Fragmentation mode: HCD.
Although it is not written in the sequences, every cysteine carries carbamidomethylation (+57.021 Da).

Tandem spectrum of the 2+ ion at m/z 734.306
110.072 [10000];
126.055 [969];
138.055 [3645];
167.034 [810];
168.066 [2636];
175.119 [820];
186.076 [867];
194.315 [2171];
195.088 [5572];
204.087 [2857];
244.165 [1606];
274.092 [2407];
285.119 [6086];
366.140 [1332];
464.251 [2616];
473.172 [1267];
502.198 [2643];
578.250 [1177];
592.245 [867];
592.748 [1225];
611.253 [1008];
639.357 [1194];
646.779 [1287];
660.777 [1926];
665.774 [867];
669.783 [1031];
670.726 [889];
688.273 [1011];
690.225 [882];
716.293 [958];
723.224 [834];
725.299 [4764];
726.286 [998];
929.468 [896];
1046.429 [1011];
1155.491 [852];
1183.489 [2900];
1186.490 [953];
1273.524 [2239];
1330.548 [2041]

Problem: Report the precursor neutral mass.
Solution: With 1.00728 as the proton mass, (m/z − 1.00728) × 2 = 1466.597 Da.

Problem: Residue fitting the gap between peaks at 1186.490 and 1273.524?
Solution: Here the gap is 87.034, a match for serine (S) with its residue mass of 87.032.

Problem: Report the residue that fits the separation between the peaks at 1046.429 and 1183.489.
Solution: With a residue mass of 137.059, histidine (H) matches the gap of 137.060.

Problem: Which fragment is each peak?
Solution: 285.119 (y2); 1186.490 (y12); 1273.524 (y13); 1330.548 (y14); 665.774 (y14(2+)); 195.088 (b2); 611.253 (b7); 1046.429 (b12); 1183.489 (b13); 592.245 (b13(2+)); 660.777 (b14(2+)); 1155.491 (a13); 725.299 (parent-18(2+)); 110.072 (H immonium); 592.748 (b13(2+) iso1)

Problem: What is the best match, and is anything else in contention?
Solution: HGSGSGQSSGFGHHE, 99%

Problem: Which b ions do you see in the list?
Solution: b2, b7, b12, b13 and b14.